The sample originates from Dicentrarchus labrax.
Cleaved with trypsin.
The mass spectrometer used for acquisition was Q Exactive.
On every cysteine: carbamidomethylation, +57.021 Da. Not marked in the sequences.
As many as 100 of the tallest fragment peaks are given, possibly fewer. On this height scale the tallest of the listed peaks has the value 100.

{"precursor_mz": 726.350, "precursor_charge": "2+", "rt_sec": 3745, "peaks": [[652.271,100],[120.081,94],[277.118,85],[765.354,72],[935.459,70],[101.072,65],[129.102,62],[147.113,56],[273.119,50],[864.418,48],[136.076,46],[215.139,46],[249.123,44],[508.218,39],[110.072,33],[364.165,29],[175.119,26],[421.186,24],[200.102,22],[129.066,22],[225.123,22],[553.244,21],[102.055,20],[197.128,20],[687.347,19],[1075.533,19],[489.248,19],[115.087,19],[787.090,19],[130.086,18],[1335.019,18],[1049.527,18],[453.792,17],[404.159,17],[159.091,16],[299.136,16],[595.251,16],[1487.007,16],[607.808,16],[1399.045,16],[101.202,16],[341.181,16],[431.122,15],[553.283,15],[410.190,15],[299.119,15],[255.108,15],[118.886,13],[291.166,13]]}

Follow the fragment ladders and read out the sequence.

The uncharged mass of the precursor at m/z 726.350 (2+) is 1450.685 Da.

y series read C-terminus first; origin at water plus a proton (19.018):
y1 147.113: +128.095 = K
y3 364.165: +217.052 = a gap that may be C(+57.02) + G (this step gives no order)
y4 421.186: +57.021 = G
y5 508.218: +87.032 = S
y6 595.251: +87.033 = S
y7 652.271: +57.020 = G
y8 765.354: +113.083 = L/I
y9 864.418: +99.064 = V
y10 935.459: +71.041 = A
Gap between the last y ion and the whole peptide (MH+): 516.23 = an unread stretch

b series, N-terminal end first, starting from the mass of a proton (1.007):
b(n) 273.119: +272.112 = an unread stretch
b(n) 404.159: +131.040 = M
b(n) 687.347: +283.188 = an unread stretch

Given the precursor mass, the b ion at 404.159 and the y ion at 935.459 break bonds that are 113.08 apart: L/I

Result: <272.112>MLAVLGSSG<217.052>K, incomplete where a mass is shown. Leu and Ile weigh the same, so both are written L.

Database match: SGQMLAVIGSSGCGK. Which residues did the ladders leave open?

The gap of 272.112 is SGQ, calculated 272.112.
The gap of 217.052 is C(cam)G, calculated 217.052.
The whole peptide comes to 1450.691 Da, against 1450.685 measured.

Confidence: 0.99
Peaks accounted for: 101.072 (imm(Q)), 129.102 (y1-H2O), 130.086 (y1-NH3), 147.113 (y1), 255.108 (b3-H2O), 273.119 (b3), 364.165 (y3), 404.159 (b4), 421.186 (y4), 508.218 (y5), 595.251 (y6), 652.271 (y7), 687.347 (b7), 765.354 (y8), 864.418 (y9), 935.459 (y10)